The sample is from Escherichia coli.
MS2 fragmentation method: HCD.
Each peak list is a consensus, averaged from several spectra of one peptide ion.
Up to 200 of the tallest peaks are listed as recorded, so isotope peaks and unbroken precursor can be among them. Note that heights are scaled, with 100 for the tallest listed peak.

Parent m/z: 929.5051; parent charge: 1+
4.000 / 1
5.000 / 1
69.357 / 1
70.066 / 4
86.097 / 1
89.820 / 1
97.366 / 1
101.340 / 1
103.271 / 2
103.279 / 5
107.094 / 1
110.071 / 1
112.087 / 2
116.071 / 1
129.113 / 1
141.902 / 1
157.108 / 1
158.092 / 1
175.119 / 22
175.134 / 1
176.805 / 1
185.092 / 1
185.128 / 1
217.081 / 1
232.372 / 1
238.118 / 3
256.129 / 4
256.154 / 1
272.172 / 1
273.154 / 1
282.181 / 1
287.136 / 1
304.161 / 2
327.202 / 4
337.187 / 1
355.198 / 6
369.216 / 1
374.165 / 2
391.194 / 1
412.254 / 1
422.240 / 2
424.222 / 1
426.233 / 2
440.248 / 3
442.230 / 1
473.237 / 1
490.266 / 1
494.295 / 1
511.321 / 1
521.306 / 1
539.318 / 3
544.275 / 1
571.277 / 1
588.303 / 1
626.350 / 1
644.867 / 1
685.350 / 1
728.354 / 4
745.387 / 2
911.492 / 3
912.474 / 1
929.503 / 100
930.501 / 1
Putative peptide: ALPSAVSER
Estimated confidence: 0.99
Mods: none; Explained intensity: 88%; Bond coverage: 7 of 8; Protein match: Bifunctional protein PutA (putA, P09546); Protein positions: 1231-1239; Taxon: Escherichia coli
What each peak is: imm(P) 70.066, imm(L/I) 86.097, imm(R-NH3) 112.087, imm(R) 129.113, y(1)-H2O 157.108, y(1) 175.119, int(PS) 185.092, b(2) 185.128, int(SE) 217.081, int(PSA-H2O) 238.118, int(PSA) 256.129, b(3) 282.181, y(2) 304.161, int(PSAV) 355.198, b(4) 369.216, y(3) 391.194, a(5) 412.254, b(5)-H2O 422.240, b(5) 440.248, int(PSAVS) 442.230, y(4)-NH3 473.237, y(4) 490.266, a(6) 511.321, b(6)-H2O 521.306, b(6) 539.318, y(5)-NH3 544.275, int(PSAVSE) 571.277, b(7) 626.350, y(7)-NH3 728.354, y(7) 745.387, precursor-H2O 911.492, precursor-NH3 912.474, precursor 929.503, precursor 13C 930.501